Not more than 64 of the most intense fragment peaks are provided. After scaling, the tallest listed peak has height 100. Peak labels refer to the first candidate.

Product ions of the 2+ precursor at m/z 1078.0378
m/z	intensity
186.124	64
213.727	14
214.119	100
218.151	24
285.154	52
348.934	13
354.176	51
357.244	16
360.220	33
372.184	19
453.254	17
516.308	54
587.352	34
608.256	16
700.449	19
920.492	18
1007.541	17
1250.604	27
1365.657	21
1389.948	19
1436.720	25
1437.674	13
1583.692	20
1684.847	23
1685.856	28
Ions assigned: 218.151 = y2, 360.220 = y4, 516.308 = y6, 587.352 = y7, 700.449 = y8, 1007.541 = y11, 1365.657 = y14, 1436.720 = y15, 1684.847 = y17, 214.119 = b2, 285.154 = b3, 372.184 = b4, 354.176 = b4-H2O, 453.254 = b5-H2O, 186.124 = a2, 1685.856 = y17 13C
Best match: NVASVTFADNESGYLAGVAAAK - almost certain
Modified residues: none; Intensity explained: 79%; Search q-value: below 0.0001; From protein: Lipoprotein (SP_0845, A0A0H2UPF3); Species: Streptococcus pneumoniae

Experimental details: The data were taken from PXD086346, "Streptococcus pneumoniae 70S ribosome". The sample was prepared from Streptococcus pneumoniae TIGR4. The sample: strain: TIGR4; material: purified 70S ribosome; extract: in-gel trypsin digest, three gel slices. The peptides result from digestion with trypsin. The measurements were made on Q Exactive HF.